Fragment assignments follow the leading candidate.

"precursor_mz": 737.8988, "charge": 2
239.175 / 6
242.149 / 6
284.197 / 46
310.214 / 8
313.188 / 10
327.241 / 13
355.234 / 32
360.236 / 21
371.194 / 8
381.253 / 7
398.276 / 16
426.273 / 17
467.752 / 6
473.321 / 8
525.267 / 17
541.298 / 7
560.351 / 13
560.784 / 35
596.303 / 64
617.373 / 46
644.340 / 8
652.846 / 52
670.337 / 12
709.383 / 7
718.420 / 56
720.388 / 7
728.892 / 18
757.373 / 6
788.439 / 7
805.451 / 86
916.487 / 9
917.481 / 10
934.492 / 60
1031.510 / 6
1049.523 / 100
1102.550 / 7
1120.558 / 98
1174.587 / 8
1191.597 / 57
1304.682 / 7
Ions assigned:
360.236 y(3)
473.321 y(4)
560.351 y(5)
617.373 y(6)
718.420 y(7)
805.451 y(8)
934.492 y(9)
467.752 y(9)^2+
1049.523 y(10)
525.267 y(10)^2+
1120.558 y(11)
560.784 y(11)^2+
1191.597 y(12)
596.303 y(12)^2+
1304.682 y(13)
652.846 y(13)^2+
709.383 y(14)^2+
284.197 b(3)
355.234 b(4)
426.273 b(5)
541.298 b(6)
670.337 b(7)
757.373 b(8)
916.487 y(9)-H2O
1031.510 y(10)-H2O
1102.550 y(11)-H2O
327.241 a(4)
398.276 a(5)
728.892 p-H2O^2+
371.194 internal-LAAD
Sequence: GLLAADESTGSIGKR
Match confidence: confident
PTMs: none
Monoisotopic mass: 1473.7787 Da
Measured neutral mass: 1473.783 Da
Order not shown by the fragments: G13-R15

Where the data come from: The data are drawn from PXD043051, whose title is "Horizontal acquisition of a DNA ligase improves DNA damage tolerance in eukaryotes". Source species: Adineta vaga. Protease for the digest: trypsin. Note that the instrument was timsTOF Pro.